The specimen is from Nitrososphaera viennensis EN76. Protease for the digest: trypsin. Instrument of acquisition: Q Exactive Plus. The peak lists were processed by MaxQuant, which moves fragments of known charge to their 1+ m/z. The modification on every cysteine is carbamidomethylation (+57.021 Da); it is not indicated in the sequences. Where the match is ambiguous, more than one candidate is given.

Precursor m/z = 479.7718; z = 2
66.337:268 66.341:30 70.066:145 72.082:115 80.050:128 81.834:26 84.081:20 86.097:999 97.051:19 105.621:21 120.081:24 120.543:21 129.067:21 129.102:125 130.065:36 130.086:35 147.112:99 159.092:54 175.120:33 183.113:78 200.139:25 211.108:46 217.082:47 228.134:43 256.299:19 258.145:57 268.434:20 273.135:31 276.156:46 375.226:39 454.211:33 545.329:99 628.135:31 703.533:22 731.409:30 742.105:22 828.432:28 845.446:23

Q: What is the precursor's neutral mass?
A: (m/z − 1.00728) × 2 = 957.529 Da.

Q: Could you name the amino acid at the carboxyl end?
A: Lysine, written K.

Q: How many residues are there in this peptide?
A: Peptide length = 8 residues.

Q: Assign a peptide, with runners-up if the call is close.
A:
* LNWGIVEK: 0.99

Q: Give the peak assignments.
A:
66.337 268 unknown
66.341 30 unknown
70.066 145 unknown
72.082 115 imm. V
80.050 128 unknown
81.834 26 unknown
84.081 20 imm. K-NH3
86.097 999 imm. L/I
97.051 19 unknown
105.621 21 unknown
120.081 24 unknown
120.543 21 unknown
129.067 21 unknown
129.102 125 y1-H2O
130.065 36 unknown
130.086 35 y1-NH3
147.112 99 y1
159.092 54 imm. W
175.120 33 unknown
183.113 78 unknown
200.139 25 a2
211.108 46 b2-NH3
217.082 47 unknown
228.134 43 b2
256.299 19 unknown
258.145 57 y2-H2O
268.434 20 unknown
273.135 31 unknown
276.156 46 y2
375.226 39 y3
454.211 33 b4-NH3
545.329 99 y5
628.135 31 unknown
703.533 22 unknown
731.409 30 y6
742.105 22 unknown
828.432 28 y7-NH3
845.446 23 y7

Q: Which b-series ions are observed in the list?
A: b2.

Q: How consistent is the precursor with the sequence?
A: Calculation gives m/z 479.7715, hence an error of +0.7 ppm.

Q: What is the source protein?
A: NAD(P)H-hydrate epimerase (nnrE, A0A060HGH1), residues 104 to 111.